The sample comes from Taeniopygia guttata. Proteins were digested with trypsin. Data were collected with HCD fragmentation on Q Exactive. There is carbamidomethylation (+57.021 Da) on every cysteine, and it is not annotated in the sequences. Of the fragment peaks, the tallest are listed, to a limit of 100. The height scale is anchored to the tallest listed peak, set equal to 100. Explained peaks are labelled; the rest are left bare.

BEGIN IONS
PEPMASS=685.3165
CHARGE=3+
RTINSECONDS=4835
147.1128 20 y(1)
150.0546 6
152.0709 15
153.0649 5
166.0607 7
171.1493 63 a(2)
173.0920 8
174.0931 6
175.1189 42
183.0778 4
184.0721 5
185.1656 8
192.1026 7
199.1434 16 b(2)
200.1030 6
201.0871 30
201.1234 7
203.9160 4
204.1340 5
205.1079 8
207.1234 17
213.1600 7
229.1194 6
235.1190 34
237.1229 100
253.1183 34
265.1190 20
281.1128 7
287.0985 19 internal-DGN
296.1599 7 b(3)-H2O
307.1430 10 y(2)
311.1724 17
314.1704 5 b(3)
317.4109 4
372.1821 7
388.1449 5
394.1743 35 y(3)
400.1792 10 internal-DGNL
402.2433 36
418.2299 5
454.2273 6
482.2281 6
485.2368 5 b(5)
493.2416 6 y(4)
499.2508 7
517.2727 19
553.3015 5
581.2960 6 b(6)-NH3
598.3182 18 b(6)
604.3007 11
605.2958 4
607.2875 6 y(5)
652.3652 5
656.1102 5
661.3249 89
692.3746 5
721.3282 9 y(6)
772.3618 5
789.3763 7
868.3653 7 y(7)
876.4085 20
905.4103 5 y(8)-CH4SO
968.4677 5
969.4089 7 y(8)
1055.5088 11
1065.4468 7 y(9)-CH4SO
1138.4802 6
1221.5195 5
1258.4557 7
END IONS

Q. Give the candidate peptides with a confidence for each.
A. VVDGNLVVECTM[+15.9949]NNVSCK (near certain)

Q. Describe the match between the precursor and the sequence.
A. By calculation the m/z is 685.3166, which means an error of -0.1 ppm.

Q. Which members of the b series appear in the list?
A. b2, b3, b5 and b6.

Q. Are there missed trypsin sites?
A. No missed sites.

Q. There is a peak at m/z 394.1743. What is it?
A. The ion observed at m/z 394.1743 is y(3). It represents the last 3 residues (SCK), charge 1+.